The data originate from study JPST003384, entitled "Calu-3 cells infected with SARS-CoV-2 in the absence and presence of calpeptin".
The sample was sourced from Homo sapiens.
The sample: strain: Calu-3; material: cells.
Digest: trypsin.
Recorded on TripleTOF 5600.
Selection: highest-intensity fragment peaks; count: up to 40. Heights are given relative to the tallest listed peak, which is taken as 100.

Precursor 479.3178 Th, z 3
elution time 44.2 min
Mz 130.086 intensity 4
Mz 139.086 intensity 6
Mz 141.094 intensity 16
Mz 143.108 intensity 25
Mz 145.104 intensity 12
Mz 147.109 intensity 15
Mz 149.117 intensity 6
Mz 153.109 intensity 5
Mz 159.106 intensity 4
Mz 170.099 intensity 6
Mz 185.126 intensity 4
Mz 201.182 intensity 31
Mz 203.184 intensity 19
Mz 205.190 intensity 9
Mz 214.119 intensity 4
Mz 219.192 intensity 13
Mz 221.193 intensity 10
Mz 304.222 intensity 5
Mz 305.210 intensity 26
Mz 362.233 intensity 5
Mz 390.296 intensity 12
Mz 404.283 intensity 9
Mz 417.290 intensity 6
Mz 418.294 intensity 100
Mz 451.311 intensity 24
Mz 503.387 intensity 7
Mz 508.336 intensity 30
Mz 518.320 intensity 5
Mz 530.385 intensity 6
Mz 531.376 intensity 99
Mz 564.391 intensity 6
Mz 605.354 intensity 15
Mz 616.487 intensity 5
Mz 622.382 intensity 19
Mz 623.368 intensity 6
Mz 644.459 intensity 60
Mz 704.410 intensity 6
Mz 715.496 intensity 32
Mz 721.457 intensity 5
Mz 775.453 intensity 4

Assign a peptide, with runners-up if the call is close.
(+304.21)-ILLAVNGK(+304.21) (very high)

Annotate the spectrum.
{"185.126": "internal-LA", "214.119": "internal-VN", "305.210": "intact tag", "390.296": "a1", "418.294": "b1", "451.311": "y1", "503.387": "a2", "508.336": "y2", "531.376": "b2", "605.354": "y3-17", "622.382": "y3", "644.459": "b3", "704.410": "y4-17", "715.496": "b4", "775.453": "y5-17"}

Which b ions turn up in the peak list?
b1, b2, b3 and b4.